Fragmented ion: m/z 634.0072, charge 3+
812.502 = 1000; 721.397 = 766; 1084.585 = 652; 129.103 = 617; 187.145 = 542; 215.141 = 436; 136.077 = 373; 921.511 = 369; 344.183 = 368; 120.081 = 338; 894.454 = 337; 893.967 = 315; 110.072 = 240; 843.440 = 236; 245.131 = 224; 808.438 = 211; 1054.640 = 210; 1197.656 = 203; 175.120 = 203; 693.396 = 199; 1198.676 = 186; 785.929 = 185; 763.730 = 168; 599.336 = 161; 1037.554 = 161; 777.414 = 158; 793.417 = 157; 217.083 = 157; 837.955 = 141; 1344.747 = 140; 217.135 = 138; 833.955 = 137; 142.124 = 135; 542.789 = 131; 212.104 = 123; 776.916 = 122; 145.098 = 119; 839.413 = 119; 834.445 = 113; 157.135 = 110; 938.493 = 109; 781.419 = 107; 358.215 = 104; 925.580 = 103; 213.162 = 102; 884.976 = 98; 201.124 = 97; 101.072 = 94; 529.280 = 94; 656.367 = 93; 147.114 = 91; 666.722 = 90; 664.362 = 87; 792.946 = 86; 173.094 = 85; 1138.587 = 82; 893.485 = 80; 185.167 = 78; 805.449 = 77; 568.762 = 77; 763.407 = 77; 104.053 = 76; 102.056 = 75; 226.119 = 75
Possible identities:
  ITDEPFIYLDKNYIR [near certain]
Modifications: none
Share of listed intensity explained: 52%
Bond coverage: 11 of 14
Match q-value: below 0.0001
From protein: Nicotinate phosphoribosyltransferase/nicotinate-nucleotide diphosphorylase (Carboxylating) (DEACI_1571, A0A8S0W2R7)
Protein positions: 133-147
Order taken from the database: K11-I14
Peak labels: Imm-E 102.056; Imm-F 120.081; Imm-Y 136.077; y1 175.120; a2 187.145; b2 215.141; int(TD) 217.083; int(PF-CO) 217.135; int(PF) 245.131; int(PFI) 358.215; y8++ 542.789; y9++ 599.336; y10-NH3++ 664.362; y5 693.396; y11++ 721.397; y12-H2O++ 776.916; y12-NH3++ 777.414; y12++ 785.929; y6 808.438; y13-H2O++ 834.445; y13++ 843.440; y14++ 893.967; y7 921.511; y8 1084.585; y9 1197.656; y10 1344.747

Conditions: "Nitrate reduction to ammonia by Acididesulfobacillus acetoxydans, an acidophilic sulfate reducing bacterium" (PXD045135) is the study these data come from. The material is from Acididesulfobacillus acetoxydans. Conditions of this sample: strain: DSM 29876; material: cells; medium: anoxic basal medium with glycerol and yeast extract; time: mid-exponential phase; treatment: nitrate as electron acceptor (20 mM nitrate). The peptides come from proteins digested with trypsin. The instrument in this experiment was Orbitrap Exploris 480; ions were fragmented by HCD.